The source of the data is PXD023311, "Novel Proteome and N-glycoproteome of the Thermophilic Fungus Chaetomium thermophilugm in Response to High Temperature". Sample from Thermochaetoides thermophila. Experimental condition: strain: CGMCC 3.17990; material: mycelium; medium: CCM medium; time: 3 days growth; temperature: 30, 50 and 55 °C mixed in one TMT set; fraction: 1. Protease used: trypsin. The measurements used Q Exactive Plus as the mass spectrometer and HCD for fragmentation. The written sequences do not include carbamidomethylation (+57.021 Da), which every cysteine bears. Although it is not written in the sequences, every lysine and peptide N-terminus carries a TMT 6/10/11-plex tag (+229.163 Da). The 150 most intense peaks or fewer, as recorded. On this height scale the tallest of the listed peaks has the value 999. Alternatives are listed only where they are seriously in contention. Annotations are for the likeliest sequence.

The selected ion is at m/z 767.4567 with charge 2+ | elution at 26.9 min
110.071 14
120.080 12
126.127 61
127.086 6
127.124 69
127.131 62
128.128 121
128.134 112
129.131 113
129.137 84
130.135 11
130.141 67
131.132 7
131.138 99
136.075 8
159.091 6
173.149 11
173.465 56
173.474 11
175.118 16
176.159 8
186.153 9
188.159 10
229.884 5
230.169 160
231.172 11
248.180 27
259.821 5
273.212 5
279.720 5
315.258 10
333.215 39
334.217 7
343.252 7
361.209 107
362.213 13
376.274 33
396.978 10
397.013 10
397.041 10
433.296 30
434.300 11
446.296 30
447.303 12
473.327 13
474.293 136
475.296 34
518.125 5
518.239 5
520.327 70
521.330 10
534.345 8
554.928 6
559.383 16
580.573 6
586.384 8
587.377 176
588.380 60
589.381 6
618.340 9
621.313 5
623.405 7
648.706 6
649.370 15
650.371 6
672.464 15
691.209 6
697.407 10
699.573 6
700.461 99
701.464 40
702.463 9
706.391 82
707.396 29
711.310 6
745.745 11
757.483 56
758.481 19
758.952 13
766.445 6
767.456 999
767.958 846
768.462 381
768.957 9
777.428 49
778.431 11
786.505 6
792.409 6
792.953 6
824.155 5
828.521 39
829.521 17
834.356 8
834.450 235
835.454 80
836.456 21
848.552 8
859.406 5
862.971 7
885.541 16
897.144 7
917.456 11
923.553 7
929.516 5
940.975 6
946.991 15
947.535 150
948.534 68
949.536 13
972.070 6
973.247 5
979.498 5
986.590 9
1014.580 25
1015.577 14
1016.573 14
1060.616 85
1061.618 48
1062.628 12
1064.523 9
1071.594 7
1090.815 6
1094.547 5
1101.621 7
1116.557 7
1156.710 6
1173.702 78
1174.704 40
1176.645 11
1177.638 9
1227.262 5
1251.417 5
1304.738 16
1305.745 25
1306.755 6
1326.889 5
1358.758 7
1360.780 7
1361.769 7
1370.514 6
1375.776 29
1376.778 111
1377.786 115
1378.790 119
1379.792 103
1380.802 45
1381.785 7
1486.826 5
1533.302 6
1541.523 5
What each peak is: reporter at 126.13, reporter at 127.12, reporter at 127.13, reporter at 128.13, reporter at 128.13, reporter at 129.13, reporter at 129.14, reporter at 130.14, reporter at 130.14, reporter at 131.13, reporter at 131.14, tag ion at 230.17, tag ion M+1 at 231.17, a1 at 333.22, a1 M+1 at 334.22, b1 at 361.21, b1 M+1 at 362.21, y1 at 376.27, y2 at 433.30, y2 M+1 at 434.30, a2 at 446.30, a2 M+1 at 447.30, b2 at 474.29, b2 M+1 at 475.30, y3 at 520.33, y3 M+1 at 521.33, a3 at 559.38, b3 at 587.38, b3 M+1 at 588.38, b3 M+2 at 589.38, y4 at 649.37, y4 M+1 at 650.37, a4 at 672.46, b4 at 700.46, b4 M+1 at 701.46, b4 M+2 at 702.46, y5 at 706.39, y5 M+1 at 707.40, b5 at 757.48, b5 M+1 at 758.48, parent²⁺ at 767.46, parent²⁺ M+1 at 767.96, parent²⁺ M+2 at 768.46, parent²⁺ M+3 at 768.96, y6 at 777.43, y6 M+1 at 778.43, b6 at 828.52, b6 M+1 at 829.52, y7 at 834.45, y7 M+1 at 835.45, y7 M+2 at 836.46, b7 at 885.54, y8-H2O at 929.52, y8 at 947.54, y8 M+1 at 948.53, y8 M+2 at 949.54, a8 at 986.59, b8 at 1014.58, b8 M+1 at 1015.58, b8 M+2 at 1016.57, y9 at 1060.62, y9 M+1 at 1061.62, y9 M+2 at 1062.63, b9 at 1101.62, y10 at 1173.70, y10 M+1 at 1174.70
Possible identities:
  MLLLGAGESGK [99%]
Modified residues: only the fixed ones | Precursor mass error: -0.9 ppm | Backbone bonds with an ion: 10 of 10 | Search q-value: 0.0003 | Source protein: Uncharacterized protein (CTHT_0022920, G0S4I2) | Protein positions: 36-46 | Taxon: Chaetomium thermophilum | Observed mass: 1532.899 Da | Stretches of unproven order: none